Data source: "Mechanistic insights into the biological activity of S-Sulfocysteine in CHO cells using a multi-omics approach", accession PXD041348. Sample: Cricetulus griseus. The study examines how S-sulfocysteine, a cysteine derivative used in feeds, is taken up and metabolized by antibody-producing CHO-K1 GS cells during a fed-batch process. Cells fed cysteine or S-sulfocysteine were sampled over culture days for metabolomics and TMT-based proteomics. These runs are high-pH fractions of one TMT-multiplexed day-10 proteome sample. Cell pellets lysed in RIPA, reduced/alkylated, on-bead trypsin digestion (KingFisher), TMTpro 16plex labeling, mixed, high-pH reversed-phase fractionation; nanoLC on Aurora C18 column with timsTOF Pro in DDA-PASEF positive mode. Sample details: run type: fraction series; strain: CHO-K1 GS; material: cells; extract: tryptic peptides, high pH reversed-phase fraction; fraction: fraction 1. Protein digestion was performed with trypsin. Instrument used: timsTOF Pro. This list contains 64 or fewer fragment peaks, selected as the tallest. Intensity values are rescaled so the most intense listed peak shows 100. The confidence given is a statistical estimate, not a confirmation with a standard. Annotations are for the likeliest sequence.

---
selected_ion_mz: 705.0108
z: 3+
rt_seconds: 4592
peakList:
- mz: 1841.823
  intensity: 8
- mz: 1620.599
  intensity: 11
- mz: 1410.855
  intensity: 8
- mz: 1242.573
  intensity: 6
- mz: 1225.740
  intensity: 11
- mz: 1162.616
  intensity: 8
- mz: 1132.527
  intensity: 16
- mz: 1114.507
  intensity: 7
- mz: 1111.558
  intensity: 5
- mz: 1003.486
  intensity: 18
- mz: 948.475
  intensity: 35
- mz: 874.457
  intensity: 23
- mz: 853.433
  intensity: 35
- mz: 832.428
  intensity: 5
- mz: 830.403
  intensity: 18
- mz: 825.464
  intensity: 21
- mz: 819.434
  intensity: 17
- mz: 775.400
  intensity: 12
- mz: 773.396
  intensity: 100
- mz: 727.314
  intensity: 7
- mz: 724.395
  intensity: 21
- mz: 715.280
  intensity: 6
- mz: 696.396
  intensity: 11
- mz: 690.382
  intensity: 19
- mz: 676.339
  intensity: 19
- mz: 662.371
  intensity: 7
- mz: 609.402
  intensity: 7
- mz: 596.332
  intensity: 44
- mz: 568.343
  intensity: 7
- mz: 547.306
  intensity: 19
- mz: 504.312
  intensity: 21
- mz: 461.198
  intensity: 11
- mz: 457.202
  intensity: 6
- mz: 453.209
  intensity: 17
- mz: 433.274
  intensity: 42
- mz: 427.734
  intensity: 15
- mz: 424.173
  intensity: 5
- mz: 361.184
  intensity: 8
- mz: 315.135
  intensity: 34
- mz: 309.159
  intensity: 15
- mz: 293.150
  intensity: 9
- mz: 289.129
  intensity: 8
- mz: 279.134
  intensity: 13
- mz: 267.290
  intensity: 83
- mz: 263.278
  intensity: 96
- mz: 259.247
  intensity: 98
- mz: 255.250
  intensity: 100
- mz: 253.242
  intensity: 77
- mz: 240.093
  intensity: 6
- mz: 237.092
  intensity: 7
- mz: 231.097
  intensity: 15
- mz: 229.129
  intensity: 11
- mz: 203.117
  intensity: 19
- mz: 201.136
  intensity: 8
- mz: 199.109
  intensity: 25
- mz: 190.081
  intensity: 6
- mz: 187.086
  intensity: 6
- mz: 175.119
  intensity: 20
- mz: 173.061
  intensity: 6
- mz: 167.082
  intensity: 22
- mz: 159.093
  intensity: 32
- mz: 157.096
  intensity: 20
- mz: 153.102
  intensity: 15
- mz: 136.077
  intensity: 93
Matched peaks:
- 175.12: y1 +R
- 547.31: y5
- 676.34: y6 +E
- 773.40: y7 +P
- 874.46: y8 +T
- 1003.49: y9 +E
- 1132.53: y10 +E
- 433.27: b1 +[+304.2071]-Q
- 596.33: b2 +Y
- 724.40: b3 +Q
- 853.43: b4 +E
- 229.13: y2-NH3
- 1114.51: y10-H2O
- 1242.57: y11-H2O
- 568.34: a2
- 696.40: a3
- 136.08: immonium Y
Candidates, best first: {"[+304.2071]-QYQEQEETPEMVAAR": "99%"}
Precursor error: -0.6 ppm
Share of listed intensity explained: 33%
Backbone bonds with an ion: 11 of 14
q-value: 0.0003
Neutral mass: 2112.011 Da